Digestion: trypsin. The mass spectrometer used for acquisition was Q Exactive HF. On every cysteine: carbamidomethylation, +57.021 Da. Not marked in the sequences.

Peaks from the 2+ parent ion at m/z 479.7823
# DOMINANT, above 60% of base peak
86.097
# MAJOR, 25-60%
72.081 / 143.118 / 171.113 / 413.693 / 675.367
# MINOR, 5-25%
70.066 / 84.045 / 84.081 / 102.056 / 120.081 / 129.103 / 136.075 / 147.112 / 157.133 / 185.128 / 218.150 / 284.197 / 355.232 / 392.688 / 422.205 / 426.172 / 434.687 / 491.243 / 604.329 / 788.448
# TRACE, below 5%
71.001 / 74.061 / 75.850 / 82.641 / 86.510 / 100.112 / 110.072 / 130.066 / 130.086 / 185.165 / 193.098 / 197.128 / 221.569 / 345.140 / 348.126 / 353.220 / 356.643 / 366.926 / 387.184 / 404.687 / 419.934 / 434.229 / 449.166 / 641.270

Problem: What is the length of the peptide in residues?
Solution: 10 residues long.

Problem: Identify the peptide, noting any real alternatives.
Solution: AVLAIGTDAK
Reliability: 99%

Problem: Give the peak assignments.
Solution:
86.097  imm. L/I
143.118  a2+
72.081  imm. V
171.113  b2+
675.367  y7+
604.329  y6+
491.243  y5+
788.448  y8+
84.081  imm. K-NH3
129.103  y1-H2O+
284.197  b3+
185.128  internal-LA
218.150  y2+
157.133  internal-LA-CO
147.112  y1+
355.232  b4+
74.061  imm. T
130.086  y1-NH3+
387.184  internal-IGTD
434.229  y4+
345.140  internal-GTDA

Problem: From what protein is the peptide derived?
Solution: Cell shape-determining protein MreB (mreB, A0ABN3Z7E3), residues 41 to 50.

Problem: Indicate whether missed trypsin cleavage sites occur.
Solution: None were missed.

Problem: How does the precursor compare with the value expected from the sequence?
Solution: The error is +0.6 ppm, given a calculated m/z of 479.7820.